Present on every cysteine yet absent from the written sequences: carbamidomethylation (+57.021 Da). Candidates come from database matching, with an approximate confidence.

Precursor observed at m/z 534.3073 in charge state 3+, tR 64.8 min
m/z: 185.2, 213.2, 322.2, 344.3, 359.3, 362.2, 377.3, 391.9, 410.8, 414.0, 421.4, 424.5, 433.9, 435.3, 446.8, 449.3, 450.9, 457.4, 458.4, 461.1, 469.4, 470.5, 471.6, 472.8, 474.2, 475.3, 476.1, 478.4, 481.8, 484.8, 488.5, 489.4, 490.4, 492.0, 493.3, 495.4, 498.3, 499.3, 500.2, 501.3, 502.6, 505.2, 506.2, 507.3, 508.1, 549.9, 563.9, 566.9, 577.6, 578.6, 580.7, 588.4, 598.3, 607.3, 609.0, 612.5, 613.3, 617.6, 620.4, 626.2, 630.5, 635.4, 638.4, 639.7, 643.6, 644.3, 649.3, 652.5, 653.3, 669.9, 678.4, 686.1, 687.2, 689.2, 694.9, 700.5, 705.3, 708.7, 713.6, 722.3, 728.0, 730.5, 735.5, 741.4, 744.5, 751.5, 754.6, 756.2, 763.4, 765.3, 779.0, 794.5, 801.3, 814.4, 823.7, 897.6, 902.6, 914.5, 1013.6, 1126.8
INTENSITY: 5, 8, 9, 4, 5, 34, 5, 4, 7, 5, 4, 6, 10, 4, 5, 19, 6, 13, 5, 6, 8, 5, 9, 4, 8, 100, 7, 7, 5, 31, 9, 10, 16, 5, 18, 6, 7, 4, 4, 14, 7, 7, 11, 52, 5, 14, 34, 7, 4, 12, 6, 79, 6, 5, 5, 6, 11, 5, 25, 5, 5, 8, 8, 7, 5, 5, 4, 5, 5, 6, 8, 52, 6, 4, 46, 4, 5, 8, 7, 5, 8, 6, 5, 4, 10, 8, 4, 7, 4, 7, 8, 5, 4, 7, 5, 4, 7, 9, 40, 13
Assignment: VLAGQE[Dehydrated]YAAKIINTK
Conf.: 40%
Not ruled out: nothing close
Precursor neutral mass: 1599.900 Da
Peaks accounted for: y3+ at 362.2 | y4+ at 475.3 | y5+ at 588.4 | y10++ at 566.9 | y13++ at 694.9 | y14++ at 751.5 | y14+++ at 501.3 | b2+ at 213.2 | b5+ at 469.4 | b8+ at 814.4 | b10+ at 1013.6 | b10++ at 507.3 | b11++ at 563.9 | b12++ at 620.4 | b14++ at 728.0 | y13-H2O++ at 686.1 | a2+ at 185.2

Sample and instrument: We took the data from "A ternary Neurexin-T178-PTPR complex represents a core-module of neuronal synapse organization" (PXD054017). The study covers Mus musculus and Rattus norvegicus. Conditions of this sample: material: brain membrane fraction; treatment: affinity purification with anti-TAFA1; method: Orbitrap Elite, CID top10. Proteins were subjected to digestion with trypsin. For these spectra the fragmentation method was CID. Fragments were measured at unit resolution, so match them within 0.5 m/z.